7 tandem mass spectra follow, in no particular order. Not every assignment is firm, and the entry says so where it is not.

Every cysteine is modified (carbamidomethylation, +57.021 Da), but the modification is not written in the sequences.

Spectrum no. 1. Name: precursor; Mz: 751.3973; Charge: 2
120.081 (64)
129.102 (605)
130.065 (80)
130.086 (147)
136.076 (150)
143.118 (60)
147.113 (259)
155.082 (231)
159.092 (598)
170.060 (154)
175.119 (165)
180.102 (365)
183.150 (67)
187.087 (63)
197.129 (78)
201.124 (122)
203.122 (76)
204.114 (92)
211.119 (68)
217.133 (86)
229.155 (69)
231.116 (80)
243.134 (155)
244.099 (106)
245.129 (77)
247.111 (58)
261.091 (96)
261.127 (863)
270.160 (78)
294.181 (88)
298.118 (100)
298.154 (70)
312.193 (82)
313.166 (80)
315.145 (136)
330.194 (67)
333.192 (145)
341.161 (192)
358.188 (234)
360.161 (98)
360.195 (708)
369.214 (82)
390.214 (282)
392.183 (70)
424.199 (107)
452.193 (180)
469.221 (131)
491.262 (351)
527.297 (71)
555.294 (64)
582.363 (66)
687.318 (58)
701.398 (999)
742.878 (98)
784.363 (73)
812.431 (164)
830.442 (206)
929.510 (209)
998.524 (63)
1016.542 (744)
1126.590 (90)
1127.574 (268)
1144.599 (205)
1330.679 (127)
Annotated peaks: 147.113 is y1, 333.192 is y2, 390.214 is y3, 491.262 is y4, 701.398 is y6, 830.442 is y7, 929.510 is y8, 1016.542 is y9, 1144.599 is y10, 1330.679 is y11, 358.188 is b2, 129.102 is y1-H2O, 130.086 is y1-NH3, 812.431 is y7-H2O, 998.524 is y9-H2O, 1126.590 is y10-H2O, 1127.574 is y10-NH3, 341.161 is b2-NH3, 469.221 is b3-NH3, 784.363 is b6-NH3, 330.194 is a2, 742.878 is prec-NH3++, 294.181 is int PLT-H2O, 312.193 is int PLT, 315.145 is int WQ, 369.214 is int PLTG, 555.294 is int PLTGW, 159.092 is imm W
Candidate: [Carbamyl]-KWQSVEPLTGWK [fairly high]

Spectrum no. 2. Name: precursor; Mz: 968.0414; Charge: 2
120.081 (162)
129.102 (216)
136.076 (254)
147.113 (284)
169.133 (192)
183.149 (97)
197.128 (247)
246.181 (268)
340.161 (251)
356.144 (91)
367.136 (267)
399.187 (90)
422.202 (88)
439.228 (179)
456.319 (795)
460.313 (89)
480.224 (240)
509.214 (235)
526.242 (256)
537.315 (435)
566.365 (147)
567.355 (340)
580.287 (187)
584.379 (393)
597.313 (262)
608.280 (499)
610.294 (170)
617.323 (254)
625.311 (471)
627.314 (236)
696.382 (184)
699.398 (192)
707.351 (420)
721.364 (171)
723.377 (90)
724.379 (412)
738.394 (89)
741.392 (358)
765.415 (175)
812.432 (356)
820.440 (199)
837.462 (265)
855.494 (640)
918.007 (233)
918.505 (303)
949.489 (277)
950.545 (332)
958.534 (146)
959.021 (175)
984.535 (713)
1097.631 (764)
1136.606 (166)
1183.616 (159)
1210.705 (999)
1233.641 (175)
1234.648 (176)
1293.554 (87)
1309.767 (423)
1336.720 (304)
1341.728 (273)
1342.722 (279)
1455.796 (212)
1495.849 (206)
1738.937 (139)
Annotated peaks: 147.113 is y1, 246.181 is y2, 456.319 is y4, 584.379 is y5, 699.398 is y6, 855.494 is y8, 984.535 is y9, 1097.631 is y10, 1210.705 is y11, 1309.767 is y12, 1495.849 is y13, 918.007 is y17++, 197.128 is b2, 439.228 is b5, 625.311 is b6, 724.379 is b7, 837.462 is b8, 950.545 is b9, 1136.606 is b11, 129.102 is y1-H2O, 567.355 is y5-NH3, 422.202 is b5-NH3, 608.280 is b6-NH3, 707.351 is b7-NH3, 820.440 is b8-NH3, 169.133 is a2, 597.313 is a6, 696.382 is a7, 958.534 is prec-H2O++, 959.021 is prec-NH3++, 340.161 is int PAGN, 526.242 is int PAGNW, 918.505 is y17++ isotope
Candidate: VPAGNWVLIEGVDQPIVK as its M+1 isotope [fairly high]

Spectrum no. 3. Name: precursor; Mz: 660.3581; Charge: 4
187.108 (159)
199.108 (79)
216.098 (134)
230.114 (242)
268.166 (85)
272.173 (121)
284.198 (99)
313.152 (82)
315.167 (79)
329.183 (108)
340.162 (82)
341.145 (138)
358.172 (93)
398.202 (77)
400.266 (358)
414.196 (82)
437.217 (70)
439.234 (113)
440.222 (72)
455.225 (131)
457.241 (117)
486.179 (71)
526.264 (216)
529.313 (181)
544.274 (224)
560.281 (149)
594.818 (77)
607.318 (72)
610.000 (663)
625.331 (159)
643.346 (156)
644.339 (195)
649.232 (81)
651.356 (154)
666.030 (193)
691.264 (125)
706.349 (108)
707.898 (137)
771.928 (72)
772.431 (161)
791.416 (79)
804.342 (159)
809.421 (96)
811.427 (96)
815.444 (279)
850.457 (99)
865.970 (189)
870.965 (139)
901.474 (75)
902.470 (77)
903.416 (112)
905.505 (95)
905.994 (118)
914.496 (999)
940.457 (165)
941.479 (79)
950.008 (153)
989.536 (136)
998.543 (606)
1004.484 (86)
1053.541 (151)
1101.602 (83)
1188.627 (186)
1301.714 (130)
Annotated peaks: 400.266 is y3, 529.313 is y4, 644.339 is y5, 772.431 is y6, 901.474 is y7, 1101.602 is y9, 1188.627 is y10, 594.818 is y10++, 1301.714 is y11, 651.356 is y11++, 707.898 is y12++, 771.928 is y13++, 815.444 is y14++, 865.970 is y15++, 914.496 is y16++, 610.000 is y16+++, 950.008 is y17++, 998.543 is y18++, 666.030 is y18+++, 187.108 is b2, 315.167 is b3, 544.274 is b6, 643.346 is b7, 811.427 is b9, 905.505 is y16-H2O++, 905.994 is y16-NH3++, 455.225 is b5-H2O, 526.264 is b6-H2O, 625.331 is b7-H2O, 989.536 is b20-NH3++, 199.108 is int PT, 216.098 is int QS, 230.114 is int SAA, 268.166 is int AVP, 329.183 is int SQL, 358.172 is int QSAA, 414.196 is int PTSQ, 902.470 is y7 isotope
Candidate: SVQSAAVPAPTSQLLSSLEKDEPRK [high]

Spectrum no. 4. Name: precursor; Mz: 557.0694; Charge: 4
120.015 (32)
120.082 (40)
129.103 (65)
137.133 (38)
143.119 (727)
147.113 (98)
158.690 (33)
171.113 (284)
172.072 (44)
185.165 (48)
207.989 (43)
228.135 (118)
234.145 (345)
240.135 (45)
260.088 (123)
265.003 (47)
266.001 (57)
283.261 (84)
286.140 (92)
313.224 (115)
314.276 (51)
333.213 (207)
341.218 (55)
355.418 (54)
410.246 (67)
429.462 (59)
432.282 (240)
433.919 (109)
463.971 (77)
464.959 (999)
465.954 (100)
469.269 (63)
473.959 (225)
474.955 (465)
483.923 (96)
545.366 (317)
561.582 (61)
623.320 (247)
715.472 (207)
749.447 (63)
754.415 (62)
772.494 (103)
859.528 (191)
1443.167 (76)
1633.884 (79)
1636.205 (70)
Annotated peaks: 147.113 is y1, 234.145 is y2, 333.213 is y3, 432.282 is y4, 545.366 is y5, 715.472 is y7, 772.494 is y8, 859.528 is y9, 171.113 is b2, 228.135 is b3, 341.218 is b4, 129.103 is y1-H2O, 623.320 is b7-NH3, 143.119 is a2, 313.224 is a4, 172.072 is int GN, 260.088 is int SGD, 286.140 is int GDL
Candidate: AVGIQGNLSGDLLQSGGLLVVSK [high]

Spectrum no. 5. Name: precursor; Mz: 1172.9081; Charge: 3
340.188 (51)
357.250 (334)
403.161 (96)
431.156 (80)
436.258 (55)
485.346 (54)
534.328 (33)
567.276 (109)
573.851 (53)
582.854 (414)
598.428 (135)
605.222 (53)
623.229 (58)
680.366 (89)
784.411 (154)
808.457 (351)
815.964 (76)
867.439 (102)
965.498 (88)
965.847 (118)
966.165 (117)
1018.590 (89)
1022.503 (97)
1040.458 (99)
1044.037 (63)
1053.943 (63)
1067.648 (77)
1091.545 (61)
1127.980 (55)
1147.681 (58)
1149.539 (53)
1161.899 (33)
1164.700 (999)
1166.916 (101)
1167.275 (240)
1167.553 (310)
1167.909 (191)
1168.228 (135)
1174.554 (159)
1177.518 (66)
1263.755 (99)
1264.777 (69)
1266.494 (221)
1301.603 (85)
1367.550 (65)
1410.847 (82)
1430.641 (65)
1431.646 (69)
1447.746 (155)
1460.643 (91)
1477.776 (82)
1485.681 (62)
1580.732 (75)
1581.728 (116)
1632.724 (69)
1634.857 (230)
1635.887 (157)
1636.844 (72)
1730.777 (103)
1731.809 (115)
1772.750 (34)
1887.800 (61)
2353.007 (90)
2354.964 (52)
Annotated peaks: 357.250 is y3, 485.346 is y4, 598.428 is y5, 1067.648 is y9, 534.328 is y9++, 1164.700 is y10, 582.854 is y10++, 1410.847 is y12, 815.964 is y14++, 1044.037 is y18++, 1447.746 is y25++, 1091.545 is y29+++, 623.229 is b6, 1301.603 is b12, 1430.641 is b13, 1053.943 is b19++, 2353.007 is b21, 1580.732 is b28++, 1147.681 is y10-NH3, 573.851 is y10-H2O++, 431.156 is b4-H2O, 605.222 is b6-H2O, 436.258 is int PPQI, 567.276 is int PPKED, 680.366 is int PPKEDI, 1431.646 is b13 isotope
Candidate: EN[Deamidated]GFSSPPQIKDEPEDDGYFVPPKEDIKPLK [fairly high]

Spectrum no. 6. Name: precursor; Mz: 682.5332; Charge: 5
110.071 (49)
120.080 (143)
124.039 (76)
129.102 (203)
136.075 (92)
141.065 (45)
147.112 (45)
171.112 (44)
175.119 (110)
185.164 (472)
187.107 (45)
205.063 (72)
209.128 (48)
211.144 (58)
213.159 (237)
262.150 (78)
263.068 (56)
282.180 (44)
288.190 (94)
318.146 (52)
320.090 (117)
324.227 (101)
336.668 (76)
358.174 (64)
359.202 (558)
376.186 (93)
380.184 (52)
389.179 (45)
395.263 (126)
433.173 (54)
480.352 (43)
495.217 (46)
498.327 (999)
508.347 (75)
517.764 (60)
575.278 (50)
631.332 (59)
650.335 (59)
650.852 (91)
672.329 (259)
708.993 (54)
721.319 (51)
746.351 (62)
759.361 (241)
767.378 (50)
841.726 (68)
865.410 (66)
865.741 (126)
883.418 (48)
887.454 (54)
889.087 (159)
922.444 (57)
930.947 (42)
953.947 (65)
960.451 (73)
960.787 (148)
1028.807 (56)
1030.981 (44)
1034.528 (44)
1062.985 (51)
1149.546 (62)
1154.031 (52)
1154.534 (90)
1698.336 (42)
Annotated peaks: 175.119 is y1, 262.150 is y2, 359.202 is y3, 575.278 is y5, 672.329 is y6, 336.668 is y6++, 759.361 is y7, 380.184 is y7++, 887.454 is y8, 1034.528 is y9, 517.764 is y9++, 1149.546 is y10, 841.726 is y21+++, 865.410 is y22+++, 889.087 is y23+++, 960.451 is y25+++, 213.159 is b2, 185.164 is a2, 171.112 is int IG, 205.063 is int GM[Oxidation], 263.068 is int M[Oxidation]D, 318.146 is int IGM[Oxidation], 320.090 is int GM[Oxidation]D, 376.186 is int LDF, 433.173 is int IGM[Oxidation]D, 120.080 is imm F, 136.075 is imm Y, 865.741 is y22+++ isotope, 960.787 is y25+++ isotope
Candidate: IVIGM[Oxidation]DVAASEFYRDGKYDLDFKSPTDPSR [fairly high]

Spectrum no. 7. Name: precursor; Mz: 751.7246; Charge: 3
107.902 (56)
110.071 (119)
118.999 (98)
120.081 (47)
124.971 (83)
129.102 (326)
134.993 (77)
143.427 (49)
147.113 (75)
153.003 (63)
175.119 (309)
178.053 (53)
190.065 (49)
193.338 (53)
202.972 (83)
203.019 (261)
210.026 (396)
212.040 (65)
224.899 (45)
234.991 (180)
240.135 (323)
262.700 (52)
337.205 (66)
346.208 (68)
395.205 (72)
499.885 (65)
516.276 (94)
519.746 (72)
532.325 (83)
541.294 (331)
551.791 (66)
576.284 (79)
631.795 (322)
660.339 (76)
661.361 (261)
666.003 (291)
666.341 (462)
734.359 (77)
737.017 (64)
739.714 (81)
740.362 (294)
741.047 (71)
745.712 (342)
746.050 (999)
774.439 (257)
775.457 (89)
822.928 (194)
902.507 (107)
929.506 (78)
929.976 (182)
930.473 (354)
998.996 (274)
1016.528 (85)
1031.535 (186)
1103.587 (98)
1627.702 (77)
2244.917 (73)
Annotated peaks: 175.119 is y1, 532.325 is y4, 661.361 is y5, 774.439 is y6, 902.507 is y7, 1031.535 is y8, 516.276 is y8++, 551.791 is y9++, 929.976 is y16++, 666.003 is y17+++, 395.205 is b3, 519.746 is b9++, 576.284 is b10++, 740.362 is b13++, 240.135 is b2-H2O, 745.712 is prec-H2O+++, 746.050 is prec-NH3+++, 110.071 is imm H, 666.341 is y17+++ isotope, 930.473 is y16++ isotope
Candidate: Q[Deamidated]KHSQAVEELAEQLEQTKR [medium]; QKHSQ[Deamidated]AVEELAEQLEQTKR [very low]
Too few site-determining ions to place the modification firmly.

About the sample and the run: The sample derives from Homo sapiens. The digesting enzyme was trypsin. The spectra were recorded with HCD fragmentation.